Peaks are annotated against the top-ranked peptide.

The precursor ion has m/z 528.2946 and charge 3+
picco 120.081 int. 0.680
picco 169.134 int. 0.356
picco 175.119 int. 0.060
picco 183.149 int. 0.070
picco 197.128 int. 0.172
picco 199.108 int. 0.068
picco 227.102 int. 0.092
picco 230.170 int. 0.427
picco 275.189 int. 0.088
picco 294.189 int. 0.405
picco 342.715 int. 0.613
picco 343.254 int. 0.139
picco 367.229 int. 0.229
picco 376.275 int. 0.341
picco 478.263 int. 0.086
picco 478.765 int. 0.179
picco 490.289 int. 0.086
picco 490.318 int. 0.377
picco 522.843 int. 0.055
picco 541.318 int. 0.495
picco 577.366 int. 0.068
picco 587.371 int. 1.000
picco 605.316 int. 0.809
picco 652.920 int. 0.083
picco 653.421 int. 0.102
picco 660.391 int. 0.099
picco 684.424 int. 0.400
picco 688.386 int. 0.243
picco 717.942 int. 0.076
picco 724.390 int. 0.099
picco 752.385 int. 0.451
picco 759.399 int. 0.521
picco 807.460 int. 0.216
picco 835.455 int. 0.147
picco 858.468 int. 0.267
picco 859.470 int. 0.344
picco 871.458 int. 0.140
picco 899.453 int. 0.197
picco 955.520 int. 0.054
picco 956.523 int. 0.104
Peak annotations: 587.37 is y(3); 605.32 is b(3); 120.08 is immonium F; 342.72 is y(4)++; 541.32 is b(3)-CH4SO; 752.39 is b(4); 230.17 is whole tag; 294.19 is y(3)++; 684.42 is y(4); 490.32 is y(2); 376.28 is y(1); 688.39 is b(4)-CH4SO; 899.45 is b(5); 835.46 is b(5)-CH4SO; 871.46 is a(5); 343.25 is b(1); 724.39 is a(4); 490.29 is b(2)
Ranked matches: {"(+229.16)-LM(+15.99)DFFPPNK(+229.16)": "very high, 99%"}
Modified residues: a TMT 6/10/11-plex tag on the N-terminus, oxidation on M2 and a TMT 6/10/11-plex tag on K9; Calculated monoisotopic mass: 1581.8631 Da; Mass error: -0.7 ppm; Explained intensity: 68%; Protein match: Protein krasavietz (kra, Q9VNE2); Protein's organism: Drosophila melanogaster; Order taken from the database: none

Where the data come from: In terms of species, the sample is from Drosophila melanogaster. Sample conditions: run type: fraction series; strain: w1118; material: thorax (skeletal muscle), male; mixed conditions: age 1 week and 8 weeks; fraction: 14. The digestion used trypsin. The fragmentation method was HCD, and the measurements were made on Orbitrap Fusion.